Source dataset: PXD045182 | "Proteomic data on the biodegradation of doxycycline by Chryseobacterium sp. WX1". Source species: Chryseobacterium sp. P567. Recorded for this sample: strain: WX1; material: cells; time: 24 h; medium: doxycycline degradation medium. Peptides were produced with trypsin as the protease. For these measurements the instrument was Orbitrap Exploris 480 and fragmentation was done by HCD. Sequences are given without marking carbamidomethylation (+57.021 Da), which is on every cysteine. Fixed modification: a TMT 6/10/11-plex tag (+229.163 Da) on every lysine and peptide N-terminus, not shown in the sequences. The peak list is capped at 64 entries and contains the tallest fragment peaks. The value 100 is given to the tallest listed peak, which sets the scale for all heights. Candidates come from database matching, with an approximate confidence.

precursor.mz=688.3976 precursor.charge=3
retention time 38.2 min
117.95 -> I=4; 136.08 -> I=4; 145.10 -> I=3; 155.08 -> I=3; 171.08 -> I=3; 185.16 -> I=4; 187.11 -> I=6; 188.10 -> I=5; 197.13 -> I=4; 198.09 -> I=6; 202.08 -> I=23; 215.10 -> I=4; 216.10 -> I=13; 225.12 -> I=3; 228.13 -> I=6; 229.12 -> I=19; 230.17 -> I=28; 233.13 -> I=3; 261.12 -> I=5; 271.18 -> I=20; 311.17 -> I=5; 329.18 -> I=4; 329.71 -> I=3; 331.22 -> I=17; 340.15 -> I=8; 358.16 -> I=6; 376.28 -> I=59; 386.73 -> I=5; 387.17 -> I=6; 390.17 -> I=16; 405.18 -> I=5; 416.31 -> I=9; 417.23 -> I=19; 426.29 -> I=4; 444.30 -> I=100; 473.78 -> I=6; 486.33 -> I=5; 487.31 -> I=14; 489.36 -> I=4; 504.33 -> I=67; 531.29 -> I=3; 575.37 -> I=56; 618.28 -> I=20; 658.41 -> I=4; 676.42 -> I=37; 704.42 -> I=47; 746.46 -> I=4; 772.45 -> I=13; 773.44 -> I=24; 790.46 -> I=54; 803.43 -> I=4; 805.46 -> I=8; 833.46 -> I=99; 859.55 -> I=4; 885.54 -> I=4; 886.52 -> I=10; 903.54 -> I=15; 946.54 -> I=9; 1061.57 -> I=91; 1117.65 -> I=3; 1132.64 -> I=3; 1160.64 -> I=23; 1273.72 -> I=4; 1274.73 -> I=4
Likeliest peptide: TIPYEIDVINTAQK (very high)
Modified residues: only the fixed ones; Cleavages seen: 12 of 13; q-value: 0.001
Labelled peaks: 376.28 is y1 | 504.33 is y2 | 575.37 is y3 | 676.42 is y4 | 790.46 is y5 | 903.54 is y6 | 1117.65 is y8 | 331.22 is b1 | 444.30 is b2 | 704.42 is b4 | 833.46 is b5 | 946.54 is b6 | 1061.57 is b7 | 1160.64 is b8 | 1273.72 is b9 | 486.33 is y2-H2O | 487.31 is y2-NH3 | 658.41 is y4-H2O | 329.71 is y4-H2O 2+ | 772.45 is y5-H2O | 773.44 is y5-NH3 | 386.73 is y5-H2O 2+ | 885.54 is y6-H2O | 886.52 is y6-NH3 | 426.29 is b2-H2O | 416.31 is a2 | 805.46 is a5 | 1132.64 is a8 | 187.11 is int DV-CO | 188.10 is int NT-CO | 198.09 is int NT-H2O | 215.10 is int DV | 216.10 is int NT | 228.13 is int IN | 229.12 is int ID | 233.13 is int PY-CO | 261.12 is int PY | 311.17 is int INT-H2O | 329.18 is int INT | 340.15 is int EID-H2O | 358.16 is int EID | 390.17 is int PYE | 618.28 is int PYEID | 136.08 is Y immonium | 230.17 is intact tag | 1274.73 is b9 M+1